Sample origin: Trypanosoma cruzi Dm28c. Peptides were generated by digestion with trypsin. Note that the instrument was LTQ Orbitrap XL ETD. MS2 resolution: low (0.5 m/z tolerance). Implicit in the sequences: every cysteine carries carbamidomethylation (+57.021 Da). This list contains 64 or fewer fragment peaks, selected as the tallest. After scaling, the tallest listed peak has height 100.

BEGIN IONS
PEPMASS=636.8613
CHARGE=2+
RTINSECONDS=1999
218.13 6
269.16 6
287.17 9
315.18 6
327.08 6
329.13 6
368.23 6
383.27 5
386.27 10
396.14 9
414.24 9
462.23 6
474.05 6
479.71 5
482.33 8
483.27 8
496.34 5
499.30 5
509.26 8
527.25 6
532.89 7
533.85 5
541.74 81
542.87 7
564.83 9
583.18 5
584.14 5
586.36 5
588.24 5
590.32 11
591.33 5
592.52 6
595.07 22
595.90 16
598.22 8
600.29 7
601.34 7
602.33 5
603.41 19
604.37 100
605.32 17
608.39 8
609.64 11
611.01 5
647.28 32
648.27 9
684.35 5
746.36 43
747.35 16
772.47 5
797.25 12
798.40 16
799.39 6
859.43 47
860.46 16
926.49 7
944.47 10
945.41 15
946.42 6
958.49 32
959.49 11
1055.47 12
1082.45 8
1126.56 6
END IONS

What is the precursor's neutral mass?
1271.708 Da, the result of (m/z minus 1.00728) times 2.

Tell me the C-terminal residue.
Residue: lysine (K).

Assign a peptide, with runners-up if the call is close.
* GSGIVIVGKDEAK (confidence 99%)

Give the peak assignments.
{"y8": 859.43, "y7": 746.36, "y9": 958.49, "y6": 647.28, "y7 M+1": 747.35, "y8 M+1": 860.46, "b11": 1055.47, "y9 M+1": 959.49, "y5": 590.32, "a5": 386.27, "a4": 287.17, "b5": 414.24, "b5-H2O": 396.14, "y11^2+": 564.83, "y6 M+1": 648.27, "b6-H2O": 509.26, "b10": 926.49, "y4": 462.23, "b4": 315.18, "y2": 218.13, "b6": 527.25, "y3-H2O": 329.13, "b12": 1126.56, "y5 M+1": 591.33, "y9^2+": 479.71, "a6": 499.30}

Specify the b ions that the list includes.
b4, b5, b6, b10, b11 and b12.

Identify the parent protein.
Flagellar attachment zone protein 1 conserved domain-containing protein (C4B63_49g71, A0A2V2V4Z1), residues 351 to 363; the same sequence is also encoded elsewhere (other genes: 2).

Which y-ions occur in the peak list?
y2, y4, y5, y6, y7, y8, y9 and y11.

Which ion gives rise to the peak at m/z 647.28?
It is y6 at m/z 647.28: the last 6 residues (GKDEAK), charge 1+.